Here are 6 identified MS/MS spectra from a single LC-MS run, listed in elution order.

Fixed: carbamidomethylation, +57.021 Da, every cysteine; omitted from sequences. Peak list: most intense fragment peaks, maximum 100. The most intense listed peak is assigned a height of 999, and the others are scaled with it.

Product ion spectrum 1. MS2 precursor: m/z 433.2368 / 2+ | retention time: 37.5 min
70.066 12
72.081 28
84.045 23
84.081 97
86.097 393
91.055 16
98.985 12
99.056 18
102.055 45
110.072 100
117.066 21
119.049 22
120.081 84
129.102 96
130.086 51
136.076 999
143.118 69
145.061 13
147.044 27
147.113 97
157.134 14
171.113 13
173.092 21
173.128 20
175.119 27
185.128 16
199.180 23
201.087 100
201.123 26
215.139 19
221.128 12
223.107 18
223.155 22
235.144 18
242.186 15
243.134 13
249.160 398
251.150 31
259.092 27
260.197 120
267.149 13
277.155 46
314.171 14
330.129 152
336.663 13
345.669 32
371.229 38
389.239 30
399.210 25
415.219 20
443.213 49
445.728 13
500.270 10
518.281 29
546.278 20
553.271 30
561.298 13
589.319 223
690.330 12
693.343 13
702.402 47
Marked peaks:
Imm-E-H2O: 84.045
Imm-K-NH3: 84.081
Imm-L/I: 86.097
Imm-E: 102.055
y1-H2O: 129.102
y1-NH3: 130.086
Imm-Y: 136.076
y1: 147.113
int. LA-CO: 157.134
int. AE-CO: 173.092
int. LA: 185.128
int. AE: 201.087
int. EI-CO: 215.139
y2-H2O: 242.186
int. EI: 243.134
a2: 249.160
int. EE: 259.092
y2: 260.197
b2: 277.155
int. LAE: 314.171
int. AEE: 330.129
y3-H2O: 371.229
y3: 389.239
int. LAEE: 443.213
y4-H2O: 500.270
y4: 518.281
y5: 589.319
y6: 702.402
Best candidate: YLAEEIK
Conf.: high
Also possible: none close

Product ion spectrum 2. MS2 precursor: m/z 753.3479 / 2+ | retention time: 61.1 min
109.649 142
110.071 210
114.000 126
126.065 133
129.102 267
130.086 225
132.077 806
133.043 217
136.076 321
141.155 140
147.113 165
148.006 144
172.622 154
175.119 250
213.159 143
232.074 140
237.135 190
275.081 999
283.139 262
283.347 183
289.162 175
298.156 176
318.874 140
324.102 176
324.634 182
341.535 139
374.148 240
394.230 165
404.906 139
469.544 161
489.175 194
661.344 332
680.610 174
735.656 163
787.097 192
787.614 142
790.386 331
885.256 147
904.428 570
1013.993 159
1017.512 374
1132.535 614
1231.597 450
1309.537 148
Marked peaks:
Imm-C(cam): 133.043
y1: 175.119
int. LV: 213.159
b2: 275.081
y2: 289.162
b3: 374.148
b4: 489.175
y5: 661.344
y6: 790.386
y7: 904.428
y8: 1017.512
y9: 1132.535
y10: 1231.597
Best candidate: NCVDINECLVNR
Conf.: high
Also possible: none close

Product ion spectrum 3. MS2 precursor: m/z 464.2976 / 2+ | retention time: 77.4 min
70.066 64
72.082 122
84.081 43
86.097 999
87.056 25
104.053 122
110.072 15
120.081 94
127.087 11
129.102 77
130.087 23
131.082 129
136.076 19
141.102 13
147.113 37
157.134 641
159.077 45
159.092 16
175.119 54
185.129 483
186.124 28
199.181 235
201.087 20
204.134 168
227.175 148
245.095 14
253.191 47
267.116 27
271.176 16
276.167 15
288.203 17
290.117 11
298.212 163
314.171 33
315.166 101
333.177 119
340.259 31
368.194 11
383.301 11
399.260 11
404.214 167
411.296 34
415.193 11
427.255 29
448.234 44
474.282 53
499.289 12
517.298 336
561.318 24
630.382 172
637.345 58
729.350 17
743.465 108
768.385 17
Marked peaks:
Imm-K-NH3: 84.081
Imm-L/I: 86.097
y1-H2O: 129.102
y1-NH3: 130.087
y1: 147.113
a2: 157.134
b2: 185.129
y2-H2O: 186.124
int. LL-CO: 199.181
int. AE: 201.087
y2: 204.134
int. LL: 227.175
b3: 298.212
int. LAE: 314.171
y3-H2O: 315.166
y3: 333.177
int. LLI: 340.259
a4: 383.301
y4: 404.214
b4: 411.296
int. ILAE: 427.255
y5-H2O: 499.289
y5: 517.298
y6: 630.382
y7: 743.465
Best candidate: ALLILAEGK
Conf.: high
Also possible: none close
Probable co-eluting peptide: SAMYWLR, 2+, precursor 463.73. Ions: b2 159.077, y1 175.119, y2 288.203, b3 290.117, y3 474.282, y4 637.345, y5 768.385

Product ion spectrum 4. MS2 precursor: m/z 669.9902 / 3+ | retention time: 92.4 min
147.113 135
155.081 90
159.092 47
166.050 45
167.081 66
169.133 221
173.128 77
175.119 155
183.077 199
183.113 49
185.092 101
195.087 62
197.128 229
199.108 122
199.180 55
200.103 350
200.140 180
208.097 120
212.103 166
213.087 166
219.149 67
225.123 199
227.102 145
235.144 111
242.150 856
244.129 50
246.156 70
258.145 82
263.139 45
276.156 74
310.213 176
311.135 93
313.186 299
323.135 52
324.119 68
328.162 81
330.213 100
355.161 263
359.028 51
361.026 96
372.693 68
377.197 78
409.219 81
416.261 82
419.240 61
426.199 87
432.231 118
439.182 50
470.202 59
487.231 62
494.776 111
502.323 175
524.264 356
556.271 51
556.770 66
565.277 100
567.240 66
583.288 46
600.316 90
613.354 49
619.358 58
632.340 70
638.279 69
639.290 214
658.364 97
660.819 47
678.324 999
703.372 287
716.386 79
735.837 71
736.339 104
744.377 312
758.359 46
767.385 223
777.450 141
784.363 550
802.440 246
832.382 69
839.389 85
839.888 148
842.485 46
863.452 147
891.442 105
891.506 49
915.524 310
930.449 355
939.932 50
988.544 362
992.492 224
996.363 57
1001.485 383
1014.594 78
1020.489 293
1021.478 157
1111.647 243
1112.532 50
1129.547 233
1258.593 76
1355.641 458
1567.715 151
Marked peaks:
y1: 175.119
int. PD-CO: 185.092
int. PE-CO: 199.108
int. QA: 200.103
int. PD: 213.087
b2-NH3: 225.123
int. PE: 227.102
b2: 242.150
int. KD: 244.129
y2: 246.156
b3: 313.186
int. QAQ: 328.162
int. PEQ: 355.161
y3: 377.197
int. PEQA: 426.199
int. PDPE: 439.182
y4: 524.264
y9-H2O++: 556.271
y9-H2O++ isotope: 556.770
y9++: 565.277
int. PDPEQ: 567.240
int. PDPEQA: 638.279
y5: 639.290
y11++: 678.324
y12++: 735.837
y12++ isotope: 736.339
y6: 767.385
y13++: 784.363
y14-H2O++: 839.389
y14-H2O++ isotope: 839.888
y7: 930.449
y8: 1001.485
y9: 1129.547
y10: 1258.593
y11: 1355.641
y13: 1567.715
Best candidate: IQAQPDPEQAYKDFMAR
Conf.: high
Also possible: none close

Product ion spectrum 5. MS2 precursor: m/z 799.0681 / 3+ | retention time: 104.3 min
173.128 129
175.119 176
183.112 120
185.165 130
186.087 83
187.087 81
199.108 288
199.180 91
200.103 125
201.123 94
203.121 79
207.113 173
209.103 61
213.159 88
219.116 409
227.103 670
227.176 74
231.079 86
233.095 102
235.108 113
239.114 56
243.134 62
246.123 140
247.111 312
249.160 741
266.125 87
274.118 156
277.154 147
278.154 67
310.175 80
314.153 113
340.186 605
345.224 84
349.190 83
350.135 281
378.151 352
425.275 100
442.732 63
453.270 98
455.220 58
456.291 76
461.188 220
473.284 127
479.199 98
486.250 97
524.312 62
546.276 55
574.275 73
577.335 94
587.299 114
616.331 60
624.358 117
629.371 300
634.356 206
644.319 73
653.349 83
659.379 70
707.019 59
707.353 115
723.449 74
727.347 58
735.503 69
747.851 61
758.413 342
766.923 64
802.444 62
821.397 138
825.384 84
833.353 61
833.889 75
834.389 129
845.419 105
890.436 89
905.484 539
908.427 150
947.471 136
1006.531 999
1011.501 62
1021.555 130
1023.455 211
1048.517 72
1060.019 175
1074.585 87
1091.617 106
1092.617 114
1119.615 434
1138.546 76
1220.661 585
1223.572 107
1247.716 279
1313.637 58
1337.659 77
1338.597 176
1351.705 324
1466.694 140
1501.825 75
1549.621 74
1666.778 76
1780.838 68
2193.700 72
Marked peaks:
a2: 249.160
b2: 277.154
y2: 278.154
y3: 349.190
y4: 486.250
y5: 587.299
b5: 616.331
y19+++: 707.019
y19+++ isotope: 707.353
y7: 821.397
y15-NH3++: 825.384
y15++: 833.889
y15++ isotope: 834.389
y16++: 890.436
y8: 908.427
y18++: 1011.501
y9: 1023.455
y19++: 1060.019
y11: 1223.572
y12: 1338.597
y13: 1466.694
y15: 1666.778
Best candidate: YLPELLAEKDSLDSSFTHAMK
Conf.: high
Also possible: none close

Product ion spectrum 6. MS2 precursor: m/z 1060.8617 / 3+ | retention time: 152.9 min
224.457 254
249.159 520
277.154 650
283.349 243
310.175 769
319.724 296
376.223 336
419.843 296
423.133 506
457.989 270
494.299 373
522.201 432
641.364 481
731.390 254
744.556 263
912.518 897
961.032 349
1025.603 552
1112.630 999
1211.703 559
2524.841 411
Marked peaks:
a2: 249.159
b2: 277.154
y2: 310.175
b3: 376.223
int. CFD: 423.133
y4: 494.299
int. VCFD: 522.201
y5: 641.364
y8: 912.518
y9: 1025.603
y10: 1112.630
y11: 1211.703
Best candidate: YIVCFDPLDGSSNIDCLVSIGTIFAIYK
Conf.: fairly high
Also possible: none close

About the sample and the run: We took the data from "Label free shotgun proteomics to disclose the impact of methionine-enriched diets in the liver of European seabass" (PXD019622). Sample from Dicentrarchus labrax. Conditions of this sample: material: liver; time: 85 days of feeding. Protein cleavage by trypsin. For these measurements the instrument was Q Exactive.